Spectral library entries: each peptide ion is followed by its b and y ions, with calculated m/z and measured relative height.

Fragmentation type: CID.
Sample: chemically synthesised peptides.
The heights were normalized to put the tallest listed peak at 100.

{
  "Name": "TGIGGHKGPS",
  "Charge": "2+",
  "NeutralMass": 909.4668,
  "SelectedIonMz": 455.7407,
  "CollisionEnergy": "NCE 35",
  "x": [159.076, 203.103, 260.124, 262.135, 263.143, 272.160, 291.653, 320.164, 326.182, 329.182, 376.706, 386.203, 388.219, 403.219, 405.217, 523.262, 525.278, 582.299, 639.321, 651.357, 708.379, 752.405, 805.432, 809.426],
  "height": [12.5, 10.2, 17.8, 0.7, 2.6, 9.4, 1.7, 22.7, 1.5, 4.5, 83.2, 1.5, 22.9, 59.3, 29.5, 6.1, 18.0, 32.9, 100.0, 23.8, 13.8, 38.9, 4.2, 1.6],
  "ion": ["b2", "y2", "y3", "b6^2", "y5^2", "b3", "y6^2", "y7^2", "b7^2", "b4", "y8^2", "b5", "y4", "b9^2", "y9^2", "b6", "y5", "y6", "y7", "b7", "b8", "y8", "b9", "y9"]
}

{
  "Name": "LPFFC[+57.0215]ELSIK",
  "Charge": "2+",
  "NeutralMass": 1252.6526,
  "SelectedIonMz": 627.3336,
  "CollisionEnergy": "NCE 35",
  "x": [211.144, 260.197, 295.181, 347.229, 358.213, 375.197, 448.731, 460.313, 505.281, 522.265, 570.792, 589.356, 665.312, 749.386, 794.354, 896.455, 907.438, 994.470, 1043.523, 1107.554, 1140.576],
  "height": [2.0, 1.3, 1.9, 3.6, 3.3, 4.5, 0.7, 7.7, 3.4, 12.2, 100.0, 5.1, 1.4, 25.4, 4.3, 22.4, 2.9, 2.5, 24.3, 4.5, 6.2],
  "ion": ["b2", "y2", "y5^2", "y3", "b3", "y6^2", "y7^2", "y4", "b4", "y8^2", "y9^2", "y5", "b5", "y6", "b6", "y7", "b7", "b8", "y8", "b9", "y9"]
}

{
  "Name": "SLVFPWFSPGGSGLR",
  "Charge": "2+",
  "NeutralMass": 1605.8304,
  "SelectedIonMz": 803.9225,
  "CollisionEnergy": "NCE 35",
  "x": [288.203, 300.192, 345.224, 432.257, 439.230, 447.260, 489.278, 532.270, 544.313, 546.299, 580.796, 643.352, 654.330, 703.864, 730.384, 730.392, 760.406, 877.453, 877.461, 964.493, 1061.546, 1063.532, 1118.567, 1160.585, 1175.588, 1262.620, 1307.653, 1319.642, 1406.722, 1432.726],
  "height": [0.4, 13.2, 0.6, 0.5, 0.1, 12.4, 0.6, 0.7, 1.9, 1.1, 52.3, 22.6, 73.0, 9.7, 35.5, 35.5, 0.7, 28.9, 28.9, 11.6, 0.2, 6.0, 0.5, 100.0, 0.3, 0.7, 10.8, 0.5, 0.8, 1.7],
  "ion": ["y2", "b3", "y3", "y4", "y9^2", "b4", "y5", "y10^2", "b5", "y6", "y11^2", "y7", "y12^2", "y13^2", "y8", "b6", "y14^2", "y9", "b7", "b8", "b9", "y10", "b10", "y11", "b11", "b12", "y12", "b13", "y13", "b14"]
}

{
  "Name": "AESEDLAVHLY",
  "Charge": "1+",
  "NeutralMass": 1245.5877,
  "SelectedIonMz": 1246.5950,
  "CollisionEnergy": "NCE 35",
  "x": [417.162, 432.224, 531.293, 532.189, 602.330, 645.273, 715.414, 716.310, 815.378, 830.441, 952.437, 959.483, 1046.515, 1065.521, 1175.558],
  "height": [0.2, 14.9, 5.0, 1.0, 4.4, 1.6, 6.2, 6.0, 11.3, 2.9, 65.5, 1.0, 9.2, 100.0, 0.4],
  "ion": ["b4", "y3", "y4", "b5", "y5", "b6", "y6", "b7", "b8", "y7", "b9", "y8", "y9", "b10", "y10"]
}

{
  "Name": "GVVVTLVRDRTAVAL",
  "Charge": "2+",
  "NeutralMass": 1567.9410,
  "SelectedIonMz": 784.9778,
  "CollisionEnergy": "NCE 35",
  "x": [256.166, 302.207, 355.234, 373.214, 373.245, 451.264, 456.282, 470.285, 474.292, 500.799, 548.335, 557.341, 569.366, 598.859, 607.864, 630.393, 634.378, 657.399, 668.434, 683.912, 706.933, 719.430, 745.420, 756.467, 824.535, 901.521, 939.562, 1000.590, 1095.663, 1113.674, 1196.711, 1214.722, 1267.748, 1313.790, 1412.858, 1437.854],
  "height": [6.1, 0.7, 1.8, 0.2, 0.2, 0.8, 2.4, 2.2, 0.7, 3.3, 11.9, 11.0, 4.9, 3.6, 4.9, 89.1, 7.0, 5.7, 3.3, 23.7, 9.2, 33.5, 17.3, 2.6, 11.4, 1.2, 100.0, 1.1, 3.5, 1.5, 0.7, 2.2, 0.3, 0.6, 0.2, 0.1],
  "ion": ["b3", "y3", "b4", "y7^2", "y4", "y8^2", "b5", "b9^2", "y5", "y9^2", "b10^2", "y10^2", "b6", "b11^2", "y11^2", "y6", "b12^2", "y12^2", "b7", "b13^2", "y13^2", "b14^2", "y7", "y14^2", "b8", "y8", "b9", "y9", "b10", "y10", "b11", "y11", "b12", "y12", "y13", "b14"]
}

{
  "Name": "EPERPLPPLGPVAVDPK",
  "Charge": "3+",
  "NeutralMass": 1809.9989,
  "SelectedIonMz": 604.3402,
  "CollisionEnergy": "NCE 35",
  "x": [180.100, 227.103, 244.166, 265.153, 305.153, 356.145, 359.193, 363.213, 391.724, 410.222, 448.266, 458.261, 512.246, 515.290, 529.298, 543.801, 545.319, 592.327, 609.299, 628.366, 641.861, 650.387, 677.380, 722.383, 725.419, 728.438, 782.441, 784.428, 792.959, 819.436, 841.485, 895.525, 916.489, 992.578, 1029.573, 1086.594, 1089.630],
  "height": [0.2, 1.4, 16.2, 0.1, 0.1, 0.2, 2.8, 15.5, 18.3, 1.8, 1.4, 5.5, 68.4, 4.2, 7.4, 6.2, 100.0, 17.6, 0.2, 3.1, 1.2, 3.0, 2.6, 3.5, 24.1, 1.8, 27.4, 25.7, 5.3, 1.5, 1.0, 6.0, 1.0, 13.3, 1.4, 0.6, 8.1],
  "ion": ["y3^2", "b2", "y2", "y5^2", "b5^2", "b3", "y3", "y7^2", "y8^2", "b7^2", "y9^2", "y4", "b4", "b9^2", "y5", "b10^2", "y11^2", "b11^2", "b5", "y6", "b12^2", "y13^2", "b13^2", "b6", "y7", "y14^2", "y8", "b15^2", "y15^2", "b7", "y16^2", "y9", "b8", "y10", "b9", "b10", "y11"]
}

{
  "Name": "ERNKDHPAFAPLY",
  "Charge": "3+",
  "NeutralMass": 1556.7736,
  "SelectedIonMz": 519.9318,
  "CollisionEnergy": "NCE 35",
  "x": [182.081, 286.151, 295.165, 322.162, 390.691, 392.218, 400.194, 439.217, 458.240, 463.255, 474.736, 528.289, 548.270, 579.801, 583.789, 610.324, 632.315, 643.316, 714.873, 778.413, 780.375, 877.427, 915.472, 948.465, 1095.533, 1166.570],
  "height": [90.1, 0.3, 4.4, 0.7, 4.4, 25.3, 0.4, 0.6, 0.7, 3.2, 2.0, 0.3, 8.6, 0.1, 100.0, 0.7, 12.1, 2.0, 0.2, 1.3, 0.7, 0.1, 0.3, 0.1, 0.1, 0.1],
  "ion": ["y1", "b2", "y2", "b5^2", "b6^2", "y3", "b3", "b7^2", "y8^2", "y4", "b8^2", "b4", "b9^2", "y10^2", "b10^2", "y5", "b11^2", "b5", "y12^2", "y7", "b6", "b7", "y8", "b8", "b9", "b10"]
}